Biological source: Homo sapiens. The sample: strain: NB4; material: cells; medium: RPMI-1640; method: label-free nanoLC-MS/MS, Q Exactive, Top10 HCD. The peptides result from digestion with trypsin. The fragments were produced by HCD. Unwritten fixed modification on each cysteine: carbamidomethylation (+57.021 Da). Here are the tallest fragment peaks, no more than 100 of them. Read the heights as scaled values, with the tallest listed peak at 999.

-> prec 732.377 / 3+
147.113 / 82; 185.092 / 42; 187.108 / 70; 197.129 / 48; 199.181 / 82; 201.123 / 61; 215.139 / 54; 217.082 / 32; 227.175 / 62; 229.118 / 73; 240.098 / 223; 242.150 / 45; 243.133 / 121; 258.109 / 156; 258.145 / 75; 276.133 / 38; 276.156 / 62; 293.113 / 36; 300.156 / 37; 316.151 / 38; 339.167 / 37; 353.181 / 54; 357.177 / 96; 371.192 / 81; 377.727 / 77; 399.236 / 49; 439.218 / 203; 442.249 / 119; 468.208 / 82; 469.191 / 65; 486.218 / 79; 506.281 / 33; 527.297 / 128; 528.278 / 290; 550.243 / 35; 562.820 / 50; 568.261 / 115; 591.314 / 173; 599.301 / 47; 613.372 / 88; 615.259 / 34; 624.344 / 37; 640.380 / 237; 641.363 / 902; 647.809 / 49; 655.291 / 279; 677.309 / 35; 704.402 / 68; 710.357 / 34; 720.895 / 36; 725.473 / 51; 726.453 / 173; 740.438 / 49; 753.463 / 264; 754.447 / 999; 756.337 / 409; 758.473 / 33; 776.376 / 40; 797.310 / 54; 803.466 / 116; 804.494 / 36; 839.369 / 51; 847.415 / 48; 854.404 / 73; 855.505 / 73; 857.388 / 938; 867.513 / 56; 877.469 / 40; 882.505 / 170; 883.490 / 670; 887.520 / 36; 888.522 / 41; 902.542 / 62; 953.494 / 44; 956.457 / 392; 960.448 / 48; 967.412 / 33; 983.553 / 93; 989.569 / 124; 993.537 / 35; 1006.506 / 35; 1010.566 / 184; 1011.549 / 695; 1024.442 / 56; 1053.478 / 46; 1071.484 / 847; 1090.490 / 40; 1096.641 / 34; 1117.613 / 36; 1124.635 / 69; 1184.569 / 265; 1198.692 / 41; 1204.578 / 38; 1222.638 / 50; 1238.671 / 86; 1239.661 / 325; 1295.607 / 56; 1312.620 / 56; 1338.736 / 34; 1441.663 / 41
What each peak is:
147.113 y1+ +K
276.156 y2+ +E
439.218 y3+ +Y
568.261 y4+ +E
655.291 y5+ +S
756.337 y6+ +T
857.388 y7+ +T
956.457 y8+ +V
1071.484 y9+ +D
1184.569 y10+ +L
1312.620 y11+ +Q
1441.663 y12+ +E
399.236 b3+ +RIQ(deam)
528.278 b4+ +E
641.363 b5+ +I
754.447 b6+ +I
377.727 b6++
883.490 b7+ +E
442.249 b7++
1011.549 b8+ +Q
506.281 b8++
1124.635 b9+ +L
562.820 b9++
1239.661 b10+ +D
1338.736 b11+ +V
258.145 y2-H2O+
1053.478 y9-H2O+
1295.607 y11-NH3+
647.809 y11-H2O++
993.537 b8-H2O+
1222.638 b10-NH3+
613.372 a5+
726.453 a6+
983.553 a8+
1096.641 a9+
199.181 internal II-CO
201.123 internal VT
215.139 internal IQ(deam)-CO
217.082 internal SE
227.175 internal II
229.118 internal LD
240.098 internal EQ-H2O
242.150 internal QL
243.133 internal IQ(deam)
258.109 internal EQ
293.113 internal EY
316.151 internal DVT
353.181 internal IEQ-H2O
357.177 internal QLD
371.192 internal IEQ
486.218 internal EQLD
Assignment: RIQ(deam)EIIEQLDVTTSEYEK 0.99
Chemical formula: C95H155N23O36
Calculated monoisotopic mass: 2194.1005 Da
Explained intensity: 75%
Taxon: Homo sapiens
Neutral mass: 2194.109 Da